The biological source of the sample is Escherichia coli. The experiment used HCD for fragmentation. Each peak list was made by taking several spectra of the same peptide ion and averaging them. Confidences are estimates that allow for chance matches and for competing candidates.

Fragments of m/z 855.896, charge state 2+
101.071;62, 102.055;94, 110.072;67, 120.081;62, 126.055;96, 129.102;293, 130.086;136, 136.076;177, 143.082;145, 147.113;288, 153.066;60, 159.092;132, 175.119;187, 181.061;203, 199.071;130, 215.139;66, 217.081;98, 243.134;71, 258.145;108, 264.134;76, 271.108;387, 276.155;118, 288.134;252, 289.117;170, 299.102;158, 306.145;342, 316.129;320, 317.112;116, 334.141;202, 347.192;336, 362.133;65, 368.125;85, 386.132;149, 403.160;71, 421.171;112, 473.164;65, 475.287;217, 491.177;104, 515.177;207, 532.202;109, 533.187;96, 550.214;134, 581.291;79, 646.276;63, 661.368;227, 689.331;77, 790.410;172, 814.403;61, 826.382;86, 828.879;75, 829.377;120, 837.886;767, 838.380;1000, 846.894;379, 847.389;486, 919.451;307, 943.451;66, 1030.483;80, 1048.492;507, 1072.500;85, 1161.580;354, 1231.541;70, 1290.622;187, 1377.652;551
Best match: [+42.0106]-QYSELEEEWKAEK
P(correct): 0.99
Formula: C76H111N17O28
Share of listed intensity explained: 61%
Backbone bonds with an ion: 11 of 12
Source protein: Chaperone protein ClpB (clpB, P63284)
Protein positions: 454-466
Order not fixed by the main ion series: Q1-Y2
Ion assignments: 1377.652 [y11]; 1048.492 [y8]; 847.389 [precursor-NH3 2+]; 846.894 [precursor-H2O 2+]; 1161.580 [y9]; 306.145 [a2]; 347.192 [y3]; 316.129 [b2-H2O]; 919.451 [y7]; 129.102 [y1-H2O]; 147.113 [y1]; 661.368 [y5]; 475.287 [y4]; 334.141 [b2]; 1290.622 [y10]; 136.076 [Imm-Y]; 790.410 [y6]; 143.082 [a1]; 130.086 [y1-NH3]; 550.214 [b4]; 159.092 [Imm-W]; 199.071 [SE-H2O internal]; 276.155 [y2]; 317.112 [b2-NH3]; 421.171 [b3]; 532.202 [b4-H2O]; 258.145 [y2-H2O]; 217.081 [SE internal]; 533.187 [b4-NH3]; 102.055 [Imm-E]; 1030.483 [y8-H2O]; 581.291 [y9 2+]; 689.331 [y11 2+]; 403.160 [b3-H2O]; 243.134 [EL internal]; 215.139 [EL-CO internal]; 646.276 [b5-NH3]; 101.071 [Imm-Q]